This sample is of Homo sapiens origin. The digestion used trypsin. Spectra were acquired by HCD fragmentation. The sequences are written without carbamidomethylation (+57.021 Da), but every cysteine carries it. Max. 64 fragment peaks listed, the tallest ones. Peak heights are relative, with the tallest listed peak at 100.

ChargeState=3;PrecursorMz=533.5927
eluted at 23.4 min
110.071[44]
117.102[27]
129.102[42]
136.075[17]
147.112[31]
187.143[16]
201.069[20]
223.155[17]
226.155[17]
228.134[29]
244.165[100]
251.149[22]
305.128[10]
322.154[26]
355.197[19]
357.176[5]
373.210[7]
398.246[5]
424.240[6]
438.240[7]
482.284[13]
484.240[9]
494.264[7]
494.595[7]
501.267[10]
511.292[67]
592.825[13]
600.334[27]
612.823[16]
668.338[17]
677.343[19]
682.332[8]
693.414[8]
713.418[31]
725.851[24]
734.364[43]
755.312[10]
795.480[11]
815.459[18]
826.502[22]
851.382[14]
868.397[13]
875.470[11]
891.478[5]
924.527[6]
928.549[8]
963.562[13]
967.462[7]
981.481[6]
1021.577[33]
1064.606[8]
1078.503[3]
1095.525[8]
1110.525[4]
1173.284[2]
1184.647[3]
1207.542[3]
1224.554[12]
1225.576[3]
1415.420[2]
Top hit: MNECTHLIVQEPK
Assignment confidence: high, 99%
Calculated monoisotopic mass: 1597.7592 Da | Intensity explained: 58% | Bond coverage: 12 of 12 | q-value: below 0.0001 | Protein's organism: Homo sapiens | Measured neutral mass: 1597.756 Da | Order not fixed by the main ion series: none
Fragment annotation: 147.112 y1 +K | 244.165 y2 +P | 373.210 y3 +E | 501.267 y4 +Q | 600.334 y5 +V | 713.418 y6 +I | 826.502 y7 +L | 963.562 y8 +H | 482.284 y8++ | 1064.606 y9 +T | 612.823 y10++ +C | 677.343 y11++ +E | 734.364 y12++ +N | 129.102 y1-H2O | 226.155 y2-H2O | 355.197 y3-H2O | 484.240 y4-NH3 | 668.338 y11-H2O++ | 725.851 y12-NH3++ | 223.155 internal HL-CO | 228.134 internal VQ | 251.149 internal HL | 357.176 internal VQE | 110.071 imm(H)